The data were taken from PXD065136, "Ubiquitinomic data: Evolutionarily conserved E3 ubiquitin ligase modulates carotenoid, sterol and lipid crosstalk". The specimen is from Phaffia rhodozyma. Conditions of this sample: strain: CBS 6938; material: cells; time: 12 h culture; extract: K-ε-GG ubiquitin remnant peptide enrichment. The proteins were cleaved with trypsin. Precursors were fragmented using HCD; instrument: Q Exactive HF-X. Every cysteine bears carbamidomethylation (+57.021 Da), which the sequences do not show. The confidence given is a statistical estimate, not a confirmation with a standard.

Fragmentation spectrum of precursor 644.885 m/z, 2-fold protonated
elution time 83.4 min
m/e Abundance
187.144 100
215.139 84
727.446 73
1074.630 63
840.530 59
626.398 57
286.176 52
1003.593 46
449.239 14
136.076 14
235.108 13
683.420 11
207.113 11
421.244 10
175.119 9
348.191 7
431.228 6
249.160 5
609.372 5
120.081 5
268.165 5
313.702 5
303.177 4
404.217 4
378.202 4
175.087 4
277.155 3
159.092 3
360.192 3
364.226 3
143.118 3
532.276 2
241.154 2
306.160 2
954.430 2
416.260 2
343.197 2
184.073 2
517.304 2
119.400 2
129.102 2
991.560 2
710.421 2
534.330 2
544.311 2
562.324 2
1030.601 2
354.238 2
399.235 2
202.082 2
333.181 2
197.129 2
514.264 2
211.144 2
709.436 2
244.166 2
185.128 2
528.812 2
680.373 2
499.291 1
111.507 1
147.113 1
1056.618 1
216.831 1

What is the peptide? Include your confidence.
TLAYITPLIQR
Reliability: very strong

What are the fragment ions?
imm(Y): 136.076
y1: 175.119
LA internal: 185.128
a2: 187.144
b2-H2O: 197.129
AY-CO internal: 207.113
PL internal: 211.144
b2: 215.139
AY internal: 235.108
YI-CO internal: 249.160
b3-H2O: 268.165
YI internal: 277.155
b3: 286.176
y2: 303.177
y5++: 313.702
LAY internal: 348.191
YIT-H2O internal: 360.192
y6++: 364.226
YIT internal: 378.202
y3-NH3: 399.235
y3: 416.260
a4: 421.244
b4-H2O: 431.228
b4: 449.239
y9-H2O++: 528.812
a5: 534.330
b5-H2O: 544.311
b5: 562.324
y5-NH3: 609.372
y5: 626.398
y6-H2O: 709.436
y6-NH3: 710.421
y6: 727.446
y7: 840.530
y8: 1003.593
y9-H2O: 1056.618
y9: 1074.630